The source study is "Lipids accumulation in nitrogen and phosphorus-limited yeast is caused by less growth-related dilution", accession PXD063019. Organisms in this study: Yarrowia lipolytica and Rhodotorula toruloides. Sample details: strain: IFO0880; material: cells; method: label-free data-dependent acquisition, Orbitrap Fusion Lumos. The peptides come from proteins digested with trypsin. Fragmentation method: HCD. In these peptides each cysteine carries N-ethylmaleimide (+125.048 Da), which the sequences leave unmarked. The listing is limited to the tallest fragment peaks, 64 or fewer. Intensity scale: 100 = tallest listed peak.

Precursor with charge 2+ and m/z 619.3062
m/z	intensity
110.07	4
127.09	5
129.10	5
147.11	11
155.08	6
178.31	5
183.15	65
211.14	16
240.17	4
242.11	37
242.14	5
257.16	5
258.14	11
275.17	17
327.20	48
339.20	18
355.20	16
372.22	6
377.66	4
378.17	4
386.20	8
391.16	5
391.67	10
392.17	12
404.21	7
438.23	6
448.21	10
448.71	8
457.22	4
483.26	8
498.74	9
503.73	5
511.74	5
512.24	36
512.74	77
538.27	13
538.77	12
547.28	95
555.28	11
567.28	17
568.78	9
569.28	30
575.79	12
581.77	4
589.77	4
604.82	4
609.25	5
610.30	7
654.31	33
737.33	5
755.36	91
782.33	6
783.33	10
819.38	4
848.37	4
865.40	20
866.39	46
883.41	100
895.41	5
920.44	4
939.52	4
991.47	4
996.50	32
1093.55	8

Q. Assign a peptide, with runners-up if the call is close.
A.
1. SGPIQTSYEQK (firm)

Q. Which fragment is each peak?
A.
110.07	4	?
127.09	5	GP-CO internal
129.10	5	y1-H2O
147.11	11	y1
155.08	6	GP internal
178.31	5	?
183.15	65	PI-CO internal
211.14	16	PI internal
240.17	4	?
242.11	37	b3
242.14	5	?
257.16	5	y2-H2O
258.14	11	y2-NH3
275.17	17	y2
327.20	48	a4
339.20	18	PIQ internal
355.20	16	b4
372.22	6	?
377.66	4	?
378.17	4	?
386.20	8	y3-H2O
391.16	5	?
391.67	10	?
392.17	12	?
404.21	7	y3
438.23	6	?
448.21	10	?
448.71	8	?
457.22	4	?
483.26	8	b5
498.74	9	?
503.73	5	?
511.74	5	?
512.24	36	?
512.74	77	?
538.27	13	y9-H2O^2
538.77	12	y9-NH3^2
547.28	95	y9^2
555.28	11	?
567.28	17	y4
568.78	9	?
569.28	30	?
575.79	12	y10^2
581.77	4	?
589.77	4	?
604.82	4	?
609.25	5	?
610.30	7	p-H2O^2
654.31	33	y5
737.33	5	?
755.36	91	y6
782.33	6	?
783.33	10	?
819.38	4	?
848.37	4	?
865.40	20	y7-H2O
866.39	46	y7-NH3
883.41	100	y7
895.41	5	?
920.44	4	?
939.52	4	?
991.47	4	?
996.50	32	y8
1093.55	8	y9

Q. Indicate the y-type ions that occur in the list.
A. y1, y2, y3, y4, y5, y6, y7, y8, y9 and y10.

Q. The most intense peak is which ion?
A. The signal at m/z 883.41 is annotated y7: the last 7 residues (QTSYEQK), charge 1+.

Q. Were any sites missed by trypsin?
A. Missed sites: 0.

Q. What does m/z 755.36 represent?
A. m/z 755.36 is y6: the last 6 residues (TSYEQK), charge 1+.